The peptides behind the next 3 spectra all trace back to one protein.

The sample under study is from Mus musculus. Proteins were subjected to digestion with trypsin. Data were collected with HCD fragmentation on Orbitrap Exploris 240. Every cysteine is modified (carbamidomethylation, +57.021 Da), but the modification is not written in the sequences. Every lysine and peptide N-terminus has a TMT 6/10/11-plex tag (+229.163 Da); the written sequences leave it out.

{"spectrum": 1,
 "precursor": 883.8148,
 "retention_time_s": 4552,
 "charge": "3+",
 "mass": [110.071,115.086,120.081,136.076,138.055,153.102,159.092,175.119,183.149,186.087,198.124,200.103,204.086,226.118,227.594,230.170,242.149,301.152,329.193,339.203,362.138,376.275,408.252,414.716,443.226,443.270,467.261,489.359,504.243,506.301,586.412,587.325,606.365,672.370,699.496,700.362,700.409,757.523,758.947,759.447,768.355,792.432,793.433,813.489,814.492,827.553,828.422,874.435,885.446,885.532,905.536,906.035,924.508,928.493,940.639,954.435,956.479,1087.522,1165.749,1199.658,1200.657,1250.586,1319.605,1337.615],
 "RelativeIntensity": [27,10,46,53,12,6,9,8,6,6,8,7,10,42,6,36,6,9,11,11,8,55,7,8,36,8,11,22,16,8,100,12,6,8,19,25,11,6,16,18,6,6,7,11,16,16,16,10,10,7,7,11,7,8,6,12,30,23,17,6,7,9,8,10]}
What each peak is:
imm(F) 120.081
imm(Y) 136.076
int. QG 186.087
int. PQ-CO 198.124
int. PQ 226.118
whole tag 230.170
int. QI 242.149
int. PQI 339.203
y1 376.275
int. PQIQ 467.261
y2 489.359
b2 504.243
y3 586.412
a4 672.370
y4 699.496
b4 700.362
y5 827.553
b5 828.422
b6 885.446
y6 940.639
b7 956.479
b8 1087.522
y8 1165.749
b9 1250.586
b10-H2O 1319.605
b10 1337.615
Interpretation: CNPVQGAMYSFPQIQLPLK
How sure: very high, 99%
Another precursor seems to contribute: VEEILAQADYLYESGETEK/3 at m/z 882.46, with b3 587.325, y3 606.365, b4 700.409, y5 792.432, b5 813.489

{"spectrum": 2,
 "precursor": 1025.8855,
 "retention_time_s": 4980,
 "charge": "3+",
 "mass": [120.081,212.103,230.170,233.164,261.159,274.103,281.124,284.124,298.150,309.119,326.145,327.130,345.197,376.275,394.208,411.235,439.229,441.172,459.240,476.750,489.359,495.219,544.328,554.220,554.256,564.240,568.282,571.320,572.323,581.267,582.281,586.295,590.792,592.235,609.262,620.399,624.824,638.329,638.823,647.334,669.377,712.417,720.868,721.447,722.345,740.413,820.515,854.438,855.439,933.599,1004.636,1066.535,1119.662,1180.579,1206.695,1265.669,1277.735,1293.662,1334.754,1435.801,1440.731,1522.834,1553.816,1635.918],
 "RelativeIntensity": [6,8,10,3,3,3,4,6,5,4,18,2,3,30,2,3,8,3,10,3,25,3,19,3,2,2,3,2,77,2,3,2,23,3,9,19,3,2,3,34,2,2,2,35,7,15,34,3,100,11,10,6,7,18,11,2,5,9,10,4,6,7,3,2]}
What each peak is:
imm(F) 120.081
int. PN 212.103
whole tag 230.170
int. IF-CO 233.164
int. IF 261.159
int. ASD 274.103
int. PAD 284.124
int. PNN 326.145
int. DPN 327.130
b1 345.197
y1 376.275
int. PNNI 439.229
int. DPNN 441.172
b3 459.240
y2 489.359
int. PADPN 495.219
a4 544.328
b4 572.323
int. PNNIF 586.295
int. PADPNN 609.262
y3 620.399
b5 669.377
a6 712.417
y4 721.447
b6 740.413
y5 820.515
b7 855.439
y6 933.599
y7 1004.636
b9 1066.535
y8 1119.662
b10 1180.579
y9 1206.695
a11 1265.669
y10 1277.735
b11 1293.662
y11 1334.754
y12 1435.801
b12 1440.731
y13 1522.834
b13 1553.816
y14 1635.918
Interpretation: DGGIPADPNNIFLSTGASDAIVTMLK
How sure: very high, 99%

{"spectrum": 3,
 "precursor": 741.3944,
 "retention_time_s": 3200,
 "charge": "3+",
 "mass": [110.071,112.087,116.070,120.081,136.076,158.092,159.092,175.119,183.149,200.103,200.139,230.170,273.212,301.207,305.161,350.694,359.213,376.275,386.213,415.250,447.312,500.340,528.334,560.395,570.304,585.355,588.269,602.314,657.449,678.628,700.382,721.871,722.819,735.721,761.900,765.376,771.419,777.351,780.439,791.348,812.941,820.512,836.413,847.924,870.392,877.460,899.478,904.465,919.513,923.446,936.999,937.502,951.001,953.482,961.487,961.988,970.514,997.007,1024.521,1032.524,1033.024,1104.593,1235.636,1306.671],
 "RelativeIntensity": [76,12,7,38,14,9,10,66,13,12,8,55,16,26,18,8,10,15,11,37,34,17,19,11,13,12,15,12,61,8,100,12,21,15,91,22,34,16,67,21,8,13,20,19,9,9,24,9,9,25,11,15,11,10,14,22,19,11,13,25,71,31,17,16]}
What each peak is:
imm(R-NH3) 112.087
imm(F) 120.081
y1-NH3 158.092
y1 175.119
int. AQ 200.103
whole tag 230.170
a1 273.212
b1 301.207
y2-NH3 305.161
b2 415.250
a3 500.340
b3 528.334
y4 570.304
b4 585.355
b5 700.382
b12²⁺ 721.871
p-NH3³⁺ 735.721
y13²⁺ 761.900
b6 771.419
y6 780.439
y15²⁺ 847.924
b15²⁺ 877.460
b7 899.478
y16²⁺ 904.465
y7-NH3 919.513
b16²⁺ 951.001
b8-NH3 953.482
y17²⁺ 961.487
y17²⁺ isotope 961.988
b8 970.514
y9-NH3 1104.593
y10-NH3 1235.636
y11-NH3 1306.671
Interpretation: ANIGDAQAMGQRPITFFR
How sure: very high, 99%

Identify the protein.
Alanine aminotransferase 1 (Gpt, Q8QZR5).

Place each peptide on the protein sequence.
ANIGDAQAMGQRPITFFR (66-83), DGGIPADPNNIFLSTGASDAIVTMLK (144-169), CNPVQGAMYSFPQIQLPLK (405-423).

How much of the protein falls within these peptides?
Of 496 residues, they cover 63 (13%).